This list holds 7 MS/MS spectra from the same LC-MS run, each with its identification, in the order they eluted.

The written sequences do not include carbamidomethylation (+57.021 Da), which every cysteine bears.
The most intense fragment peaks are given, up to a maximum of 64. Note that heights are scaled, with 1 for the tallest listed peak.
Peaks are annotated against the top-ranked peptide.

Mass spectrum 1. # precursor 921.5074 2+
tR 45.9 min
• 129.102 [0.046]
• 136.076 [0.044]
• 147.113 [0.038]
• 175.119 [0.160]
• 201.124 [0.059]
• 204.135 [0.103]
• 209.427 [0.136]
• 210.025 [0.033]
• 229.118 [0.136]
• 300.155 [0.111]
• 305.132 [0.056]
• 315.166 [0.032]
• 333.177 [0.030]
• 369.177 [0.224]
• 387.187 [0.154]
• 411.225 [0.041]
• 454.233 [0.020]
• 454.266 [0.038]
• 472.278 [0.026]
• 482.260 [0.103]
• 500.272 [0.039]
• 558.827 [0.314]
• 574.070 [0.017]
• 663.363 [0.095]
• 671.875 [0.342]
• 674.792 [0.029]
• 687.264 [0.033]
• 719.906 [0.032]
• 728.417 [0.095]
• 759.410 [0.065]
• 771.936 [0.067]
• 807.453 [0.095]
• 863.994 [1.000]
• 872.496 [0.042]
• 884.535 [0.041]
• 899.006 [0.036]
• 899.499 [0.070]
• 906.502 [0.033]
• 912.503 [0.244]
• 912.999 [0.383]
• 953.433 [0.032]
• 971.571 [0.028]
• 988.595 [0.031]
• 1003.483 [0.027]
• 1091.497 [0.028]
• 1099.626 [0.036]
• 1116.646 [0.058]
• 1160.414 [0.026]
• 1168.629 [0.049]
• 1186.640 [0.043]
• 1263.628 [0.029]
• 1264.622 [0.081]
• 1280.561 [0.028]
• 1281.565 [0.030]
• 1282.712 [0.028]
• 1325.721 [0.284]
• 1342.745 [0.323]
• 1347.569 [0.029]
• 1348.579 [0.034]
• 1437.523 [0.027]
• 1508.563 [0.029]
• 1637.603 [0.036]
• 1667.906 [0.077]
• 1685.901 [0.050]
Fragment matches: y1 +R (175.12), y9 (988.60), y11 +GA (1116.65), y11²⁺ (558.83), y13 +PE (1342.75), y13²⁺ (671.88), y14²⁺ +L (728.42), y15²⁺ +S (771.94), y16²⁺ +A (807.45), y17²⁺ +L (863.99), b2 +DL (229.12), b3 +A (300.16), b4 +S (387.19), b5 +L (500.27), b17 (1667.91), y7-NH3 (759.41), y8-NH3 (872.50), y9-NH3 (971.57), y11-NH3 (1099.63), y13-NH3 (1325.72), y13-NH3²⁺ (663.36), y14-NH3²⁺ (719.91), b4-H2O (369.18), b5-H2O (482.26), a2 (201.12), a5 (472.28), parent-H2O²⁺ (912.50), parent-NH3²⁺ (913.00), PEGAV internal (454.23)
Match: DLASLPEGAVIGTSSLRR (high)
Precursor mass error: -0.2 ppm | Protein: Porphobilinogen deaminase (hemC, P73660) | Order not fixed by the main ion series: P6-E7, G8-A9, V10-R17

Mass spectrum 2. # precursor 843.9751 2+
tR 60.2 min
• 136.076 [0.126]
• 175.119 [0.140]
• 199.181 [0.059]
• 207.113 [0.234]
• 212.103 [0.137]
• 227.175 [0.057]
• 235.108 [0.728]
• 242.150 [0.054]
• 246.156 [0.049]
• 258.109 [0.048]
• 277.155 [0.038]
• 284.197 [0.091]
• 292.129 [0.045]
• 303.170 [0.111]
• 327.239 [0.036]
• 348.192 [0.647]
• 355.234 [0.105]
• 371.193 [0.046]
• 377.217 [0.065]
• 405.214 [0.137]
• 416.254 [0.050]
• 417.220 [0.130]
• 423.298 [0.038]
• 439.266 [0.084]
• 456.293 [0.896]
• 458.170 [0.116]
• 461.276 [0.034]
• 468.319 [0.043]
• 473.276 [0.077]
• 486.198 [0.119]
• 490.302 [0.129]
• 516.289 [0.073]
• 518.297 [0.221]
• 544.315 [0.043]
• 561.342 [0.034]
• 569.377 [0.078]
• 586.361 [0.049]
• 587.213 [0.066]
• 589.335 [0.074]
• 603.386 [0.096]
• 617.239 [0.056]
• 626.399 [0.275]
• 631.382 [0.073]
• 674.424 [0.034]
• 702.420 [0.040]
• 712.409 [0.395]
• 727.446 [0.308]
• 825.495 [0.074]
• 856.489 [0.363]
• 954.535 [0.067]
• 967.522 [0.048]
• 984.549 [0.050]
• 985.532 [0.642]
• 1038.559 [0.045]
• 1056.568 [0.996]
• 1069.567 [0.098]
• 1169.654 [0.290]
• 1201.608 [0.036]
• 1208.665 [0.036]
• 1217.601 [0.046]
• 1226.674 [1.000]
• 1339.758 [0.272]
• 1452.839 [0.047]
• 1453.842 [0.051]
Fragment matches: y1 +R (175.12), y2 +A (246.16), y4 +PL (456.29), y5 +I (569.38), y6 +G (626.40), y7 +T (727.45), y8 +E (856.49), y9 +E (985.53), y10 +A (1056.57), y11 +L (1169.65), y12 +G (1226.67), y13 +L (1339.76), y14 +L (1452.84), b2 +AY (235.11), b3 +L (348.19), b4 +L (461.28), b5 +G (518.30), b6 +L (631.38), b7 +A (702.42), y4-NH3 (439.27), y9-H2O (967.52), y10-H2O (1038.56), y12-H2O (1208.67), a2 (207.11), a5 (490.30), a6 (603.39), a7 (674.42), LL-CO internal (199.18), LL internal (227.18), GLA internal (242.15), YL internal (277.16), LLG internal (284.20), LGLA internal (355.23), GLAE internal (371.19), immonium Y (136.08), y14 13C (1453.84)
Match: AYLLGLAEETGIPLAR (very high)
Precursor mass error: +0.3 ppm | Protein: Serine esterase (sll1284, P73192) | Order not fixed by the main ion series: A1-Y2, P13-L14

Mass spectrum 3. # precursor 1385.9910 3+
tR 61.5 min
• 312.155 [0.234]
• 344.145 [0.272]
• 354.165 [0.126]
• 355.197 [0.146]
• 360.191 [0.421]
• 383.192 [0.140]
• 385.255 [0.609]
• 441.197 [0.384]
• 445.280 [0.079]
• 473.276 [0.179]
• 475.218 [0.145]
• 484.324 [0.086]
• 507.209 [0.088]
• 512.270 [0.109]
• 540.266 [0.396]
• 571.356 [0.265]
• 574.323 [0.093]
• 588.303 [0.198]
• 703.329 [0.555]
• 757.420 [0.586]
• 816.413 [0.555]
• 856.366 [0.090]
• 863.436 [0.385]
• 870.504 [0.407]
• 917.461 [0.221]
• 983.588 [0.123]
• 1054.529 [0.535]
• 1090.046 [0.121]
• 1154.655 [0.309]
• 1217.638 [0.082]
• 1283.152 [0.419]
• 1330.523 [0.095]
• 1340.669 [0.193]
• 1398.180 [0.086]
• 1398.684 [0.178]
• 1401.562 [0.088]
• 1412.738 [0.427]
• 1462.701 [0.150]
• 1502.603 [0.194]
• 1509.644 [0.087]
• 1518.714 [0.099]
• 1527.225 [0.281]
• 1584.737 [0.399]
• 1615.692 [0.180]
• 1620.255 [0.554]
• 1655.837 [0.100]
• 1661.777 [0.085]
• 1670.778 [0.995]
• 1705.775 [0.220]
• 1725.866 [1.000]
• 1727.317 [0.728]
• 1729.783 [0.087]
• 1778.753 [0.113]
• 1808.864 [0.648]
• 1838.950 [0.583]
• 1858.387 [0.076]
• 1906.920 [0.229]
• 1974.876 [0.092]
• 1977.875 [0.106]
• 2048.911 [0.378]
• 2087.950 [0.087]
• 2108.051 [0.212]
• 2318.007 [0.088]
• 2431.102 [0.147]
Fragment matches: y3 +PIR (385.26), y4 +V (484.32), y5 +S (571.36), y7 +GE (757.42), y8 +I (870.50), y9 +I (983.59), y11 +GN (1154.66), y13 +EE (1412.74), y16 +PTD (1725.87), y16²⁺ (863.44), y17 +I (1838.95), y20 +PGD (2108.05), y20²⁺ (1054.53), y21²⁺ +A (1090.05), y23²⁺ +RV (1217.64), y24²⁺ +M (1283.15), y25²⁺ +D (1340.67), y26²⁺ +D (1398.18), y27²⁺ +E (1462.70), y28²⁺ +E (1527.23), y29²⁺ +D (1584.74), y30²⁺ +A (1620.26), y31²⁺ +T (1670.78), y32²⁺ +L (1727.32), y33²⁺ +Y (1808.86), y34²⁺ +V (1858.39), y35²⁺ +P (1906.92), b3 +DLD (344.15), b4 +P (441.20), b5 +V (540.27), b6 +Y (703.33), b7 +L (816.41), b8 +T (917.46), b17 (1977.88), b18 +A (2048.91), b21 +PGD (2318.01), b22 +I (2431.10), y28-NH3²⁺ (1518.71), y31-H2O²⁺ (1661.78), a5 (512.27), DPV internal (312.16), PVY internal (360.19), PGDI internal (383.19), PVYL internal (473.28), DPVY internal (475.22), PVYLT internal (574.32), y26²⁺ 13C (1398.68)
Match: DLDPVYLTADEEDDMRVAPGDIPTDEEGNIIGESVPIR (very high)
Precursor mass error: +0.8 ppm | Protein: DNA-directed RNA polymerase subunit beta (rpoB, P77965) | Order not fixed by the main ion series: D1-D3, R16-V17, P19-D21, P23-D25, G28-N29, G32-E33, P36-R38

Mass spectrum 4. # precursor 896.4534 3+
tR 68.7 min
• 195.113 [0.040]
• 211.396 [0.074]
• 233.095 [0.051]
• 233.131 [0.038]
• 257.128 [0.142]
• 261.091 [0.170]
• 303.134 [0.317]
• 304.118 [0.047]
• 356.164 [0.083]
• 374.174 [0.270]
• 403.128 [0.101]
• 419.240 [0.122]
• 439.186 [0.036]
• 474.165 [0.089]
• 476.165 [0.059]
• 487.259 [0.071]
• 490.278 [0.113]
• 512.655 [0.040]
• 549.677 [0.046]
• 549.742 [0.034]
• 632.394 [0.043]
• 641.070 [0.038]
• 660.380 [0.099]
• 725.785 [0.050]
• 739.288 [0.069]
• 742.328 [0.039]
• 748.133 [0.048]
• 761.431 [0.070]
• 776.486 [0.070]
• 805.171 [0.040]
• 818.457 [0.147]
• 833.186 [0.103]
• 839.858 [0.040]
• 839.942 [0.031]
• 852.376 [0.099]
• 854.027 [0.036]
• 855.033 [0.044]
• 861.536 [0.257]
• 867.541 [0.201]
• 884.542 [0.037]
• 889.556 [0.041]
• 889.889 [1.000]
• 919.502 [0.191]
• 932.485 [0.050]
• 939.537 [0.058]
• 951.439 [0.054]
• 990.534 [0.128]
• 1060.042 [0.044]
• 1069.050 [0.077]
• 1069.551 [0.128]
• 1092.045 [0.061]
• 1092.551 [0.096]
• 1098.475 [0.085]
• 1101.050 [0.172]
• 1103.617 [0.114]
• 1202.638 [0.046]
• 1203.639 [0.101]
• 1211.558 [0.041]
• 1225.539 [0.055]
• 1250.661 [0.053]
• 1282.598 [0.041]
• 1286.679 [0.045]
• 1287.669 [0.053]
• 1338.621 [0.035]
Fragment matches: y3 +PFR (419.24), y4 +A (490.28), y6 +GI (660.38), y7 +T (761.43), y8 +G (818.46), y9 +T (919.50), y10 +A (990.53), y11 +L (1103.62), y12 +M[Oxidation] (1250.66), y21²⁺ (1101.05), b2 +EM (261.09), b3 +L (374.17), b4 +L (487.26), b11 (1225.54), b12 +I (1338.62), y21-CH4SO²⁺ (1069.05), y21-H2O²⁺ (1092.05), b3-H2O (356.16), a2 (233.10), PPDE internal (439.19), y21-CH4SO²⁺ 13C (1069.55), y21-H2O²⁺ 13C (1092.55)
Match: EMLLPPDEDANIVM[Oxidation]LATGTGIAPFR (very high)
Precursor mass error: +1.4 ppm | Protein: Ferredoxin--NADP reductase (petH, Q55318) | Order not fixed by the main ion series: E1-M2, P5-N11, G20-I21, P23-R25

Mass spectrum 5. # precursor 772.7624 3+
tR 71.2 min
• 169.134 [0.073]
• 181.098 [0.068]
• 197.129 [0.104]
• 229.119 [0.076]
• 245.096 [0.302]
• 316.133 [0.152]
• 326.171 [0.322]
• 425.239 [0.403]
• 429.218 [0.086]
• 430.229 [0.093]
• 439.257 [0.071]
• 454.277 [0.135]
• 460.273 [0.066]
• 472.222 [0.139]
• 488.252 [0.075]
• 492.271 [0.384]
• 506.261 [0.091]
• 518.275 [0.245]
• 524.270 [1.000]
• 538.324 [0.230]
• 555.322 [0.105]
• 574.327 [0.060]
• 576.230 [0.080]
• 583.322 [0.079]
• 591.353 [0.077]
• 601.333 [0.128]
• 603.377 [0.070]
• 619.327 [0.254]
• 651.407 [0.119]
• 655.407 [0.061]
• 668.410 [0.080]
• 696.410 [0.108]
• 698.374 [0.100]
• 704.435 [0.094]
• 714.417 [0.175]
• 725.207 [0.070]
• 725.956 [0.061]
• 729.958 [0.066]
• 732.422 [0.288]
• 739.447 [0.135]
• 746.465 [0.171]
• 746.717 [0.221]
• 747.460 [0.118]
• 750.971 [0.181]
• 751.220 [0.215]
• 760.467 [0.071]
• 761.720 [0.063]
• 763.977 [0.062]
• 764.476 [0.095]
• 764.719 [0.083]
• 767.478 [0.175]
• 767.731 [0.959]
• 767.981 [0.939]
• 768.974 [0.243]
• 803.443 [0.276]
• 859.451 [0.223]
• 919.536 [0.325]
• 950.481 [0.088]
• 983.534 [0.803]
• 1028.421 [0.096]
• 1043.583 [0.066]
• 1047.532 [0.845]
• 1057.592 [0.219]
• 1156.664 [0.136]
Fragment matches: y4 (518.28), y5 +T (619.33), y7 +AL (803.44), y8 +M[Oxidation] (950.48), y9 +P (1047.53), y9²⁺ (524.27), b5 (506.26), b7 +LL (732.42), b10 +PVE (1057.59), b11 +V (1156.66), y4-CH4SO (454.28), y5-CH4SO (555.32), y6-CH4SO (668.41), y7-CH4SO (739.45), y9-CH4SO (983.53), y9-CH4SO²⁺ (492.27), b5-H2O (488.25), b6-H2O (601.33), b7-H2O (714.42), a7 (704.44), PM[Oxidation]A internal (316.13), PVE internal (326.17), PVEV internal (425.24), IPM[Oxidation]A internal (429.22), LPVE internal (439.26), PVEVI internal (538.32)
Match: LGSTFLLPVEVIPM[Oxidation]ALTPVM[Oxidation]R (high)
Precursor mass error: +0.9 ppm | Protein: Ribose-5-phosphate isomerase A (rpiA, Q55766) | Order not fixed by the main ion series: L1-F5, P8-E10, A15-L16, P18-R21

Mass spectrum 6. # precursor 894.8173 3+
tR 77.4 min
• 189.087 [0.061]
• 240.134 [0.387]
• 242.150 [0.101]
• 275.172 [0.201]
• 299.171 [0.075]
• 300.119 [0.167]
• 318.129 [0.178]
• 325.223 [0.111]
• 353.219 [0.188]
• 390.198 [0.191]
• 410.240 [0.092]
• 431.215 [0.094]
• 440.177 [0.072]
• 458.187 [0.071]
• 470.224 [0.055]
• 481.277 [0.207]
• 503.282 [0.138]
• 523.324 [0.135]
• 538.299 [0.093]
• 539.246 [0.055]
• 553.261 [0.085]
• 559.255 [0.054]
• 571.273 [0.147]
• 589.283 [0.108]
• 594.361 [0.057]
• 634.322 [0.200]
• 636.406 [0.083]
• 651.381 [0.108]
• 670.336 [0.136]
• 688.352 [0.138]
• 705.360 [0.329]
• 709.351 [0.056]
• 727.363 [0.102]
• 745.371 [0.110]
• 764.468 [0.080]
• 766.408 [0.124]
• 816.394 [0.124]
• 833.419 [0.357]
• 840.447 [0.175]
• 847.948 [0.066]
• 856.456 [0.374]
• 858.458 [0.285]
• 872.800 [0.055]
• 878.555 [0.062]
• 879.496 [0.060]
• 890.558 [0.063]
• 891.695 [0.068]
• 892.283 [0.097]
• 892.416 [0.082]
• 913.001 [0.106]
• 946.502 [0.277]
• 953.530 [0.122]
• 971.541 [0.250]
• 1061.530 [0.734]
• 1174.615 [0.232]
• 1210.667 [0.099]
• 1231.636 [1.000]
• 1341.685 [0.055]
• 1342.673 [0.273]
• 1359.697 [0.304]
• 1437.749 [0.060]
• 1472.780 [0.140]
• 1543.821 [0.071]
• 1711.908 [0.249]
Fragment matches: y3 +GAK (275.17), y4 +D (390.20), y5 +L (503.28), y6 +M (634.32), y7 +A (705.36), y8 +Q (833.42), y9 +I (946.50), y10 +D (1061.53), y11 +I (1174.62), y12 +G (1231.64), y13 +Q (1359.70), y14 +L (1472.78), y15 +A (1543.82), y17 +PA (1711.91), y17²⁺ (856.46), y18²⁺ +L (913.00), b2 +TS (189.09), b3 +E (318.13), b4 +L (431.22), b6 +SA (589.28), b7 +V (688.35), b8 +G (745.37), b9 +L (858.46), b10 +L (971.54), b13 +PAA (1210.67), y8-NH3 (816.39), y13-H2O (1341.69), y13-NH3 (1342.67), y17-NH3²⁺ (847.95), b3-H2O (300.12), b6-H2O (571.27), b7-H2O (670.34), b8-H2O (727.36), b9-H2O (840.45), b10-H2O (953.53), PAA internal (240.13), LQ internal (242.15), LQG internal (299.17), LPAA internal (353.22), PAALQ internal (481.28), PAALQG internal (538.30)
Match: TSELSAVGLLPAALQGIDIQAMLDGAK (very high)
Precursor mass error: -0.3 ppm | Protein: Glucose-6-phosphate isomerase (pgi, P52983) | Order not fixed by the main ion series: T1-S2, S5-A6, P11-A12, G25-K27

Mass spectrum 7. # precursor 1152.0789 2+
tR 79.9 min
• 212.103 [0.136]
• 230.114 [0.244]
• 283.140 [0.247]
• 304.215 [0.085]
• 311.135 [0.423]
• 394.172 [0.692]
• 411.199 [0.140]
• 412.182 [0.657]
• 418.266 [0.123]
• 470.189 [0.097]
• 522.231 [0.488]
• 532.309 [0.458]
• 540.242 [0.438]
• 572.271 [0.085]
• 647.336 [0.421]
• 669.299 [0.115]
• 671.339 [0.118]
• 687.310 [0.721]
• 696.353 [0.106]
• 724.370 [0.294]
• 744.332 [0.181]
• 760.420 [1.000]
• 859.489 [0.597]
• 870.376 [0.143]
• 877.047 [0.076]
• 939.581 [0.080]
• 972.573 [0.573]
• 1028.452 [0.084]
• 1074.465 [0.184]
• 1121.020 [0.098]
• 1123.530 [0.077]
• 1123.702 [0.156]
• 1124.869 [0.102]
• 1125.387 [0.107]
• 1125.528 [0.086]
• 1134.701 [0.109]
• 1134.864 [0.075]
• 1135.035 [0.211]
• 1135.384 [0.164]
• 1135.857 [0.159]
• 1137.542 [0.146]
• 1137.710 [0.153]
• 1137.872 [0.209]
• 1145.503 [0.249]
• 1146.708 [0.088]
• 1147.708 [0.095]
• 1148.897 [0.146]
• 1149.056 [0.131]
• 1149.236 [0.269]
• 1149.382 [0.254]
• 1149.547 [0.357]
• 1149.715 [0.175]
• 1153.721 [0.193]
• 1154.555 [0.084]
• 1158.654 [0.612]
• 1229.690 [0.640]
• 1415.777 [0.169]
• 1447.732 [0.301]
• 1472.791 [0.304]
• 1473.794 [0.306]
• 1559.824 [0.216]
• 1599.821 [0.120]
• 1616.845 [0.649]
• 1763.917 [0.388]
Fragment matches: y4 (418.27), y5 +N (532.31), y6 +D (647.34), y7 +L (760.42), y8 +V (859.49), y9 +L (972.57), y10 +W (1158.65), y11 +A (1229.69), y12 +W (1415.78), y13 +G (1472.79), y14 +S (1559.82), y15 +G (1616.85), y16 +F (1763.92), b4 (311.14), b5 +T (412.18), b6 +Q (540.24), b7 +F (687.31), b8 +G (744.33), b11 +SGW (1074.47), b12 +A (1145.50), y15-NH3 (1599.82), b5-H2O (394.17), b6-H2O (522.23), b7-H2O (669.30), b10-H2O (870.38), a3 (212.10), a4 (283.14), TQ internal (230.11), y13 13C (1473.79)
Match: [Gln->pyro-Glu]-QAGATQFGSGWAWLVLDNGTLK (very high)
Precursor mass error: +2.2 ppm | Protein: Superoxide dismutase [Fe] (sodB, P77968) | Order not fixed by the main ion series: Q1-A4, G19-K22

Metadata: organism=Synechocystis sp. PCC 6803 substr. GT-I. Experimental condition: strain: PCC 6803 substrain GT-I; material: cells; medium: BG-11; setting: turbidostat photobioreactor, artificial day-night light regime, 7% CO2. Cleavage enzyme: trypsin. How were the spectra acquired? On Q Exactive HF, using HCD.